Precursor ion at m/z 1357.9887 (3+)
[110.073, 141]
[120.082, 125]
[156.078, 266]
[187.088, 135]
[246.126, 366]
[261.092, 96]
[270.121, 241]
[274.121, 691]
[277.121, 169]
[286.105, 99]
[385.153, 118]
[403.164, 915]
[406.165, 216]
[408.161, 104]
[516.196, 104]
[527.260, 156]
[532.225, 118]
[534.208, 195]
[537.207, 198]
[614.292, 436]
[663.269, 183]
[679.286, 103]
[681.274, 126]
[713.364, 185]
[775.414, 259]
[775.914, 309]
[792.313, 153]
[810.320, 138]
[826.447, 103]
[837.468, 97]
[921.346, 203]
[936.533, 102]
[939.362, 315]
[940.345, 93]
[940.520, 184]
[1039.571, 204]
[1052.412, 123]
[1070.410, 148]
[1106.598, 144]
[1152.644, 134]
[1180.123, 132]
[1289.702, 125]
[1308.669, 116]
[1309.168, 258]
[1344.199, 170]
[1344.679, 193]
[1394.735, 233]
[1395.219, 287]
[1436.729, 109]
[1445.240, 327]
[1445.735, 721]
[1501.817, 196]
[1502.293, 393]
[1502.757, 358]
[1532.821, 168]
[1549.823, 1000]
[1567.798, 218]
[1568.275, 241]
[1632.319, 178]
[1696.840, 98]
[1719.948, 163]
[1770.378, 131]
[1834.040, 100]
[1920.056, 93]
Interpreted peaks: 156.078 y1 +H | 270.121 y2 +N | 527.260 y5 +GSL | 614.292 y6 +S | 713.364 y7 +V | 826.447 y8 +I | 1039.571 y10 +VN | 1152.644 y11 +I | 1289.702 y12 +H | 1549.823 y14 +PY | 775.414 y14²⁺ | 1719.948 y16 +GI | 1920.056 y18 +SL | 1308.669 y23²⁺ | 1344.199 y24²⁺ +A | 1445.240 y26²⁺ +TT | 274.121 b2 +SW | 403.164 b3 +E | 534.208 b4 +M | 681.274 b5 +F | 810.320 b6 +E | 939.362 b7 +E | 1070.410 b8 +M | 1436.729 y26-NH3²⁺ | 385.153 b3-H2O | 516.196 b4-H2O | 663.269 b5-H2O | 792.313 b6-H2O | 921.346 b7-H2O | 246.126 a2 | 261.092 EM internal | 277.121 FE internal | 406.165 FEE internal | 408.161 EMF internal | 537.207 EMFE internal | 110.073 imm(H) | 120.082 imm(F) | 775.914 y14²⁺ M+1 | 1309.168 y23²⁺ M+1 | 1445.735 y26²⁺ M+1
Suggested sequence: SWEMFEEMITTAEEFYQSLGIPYHIVNIVSGSLNH - near certain
Modifications: none; Formula: C185H271N43O57S2; Calculated mass: 4070.9070 Da; Intensity explained: 71%; Order not shown by the fragments: S1-W2, E13-Q17, S18-L19, G20-I21, P22-Y23, V26-N27, G31-L33

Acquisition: The sample comes from Homo sapiens. Fragmentation: HCD.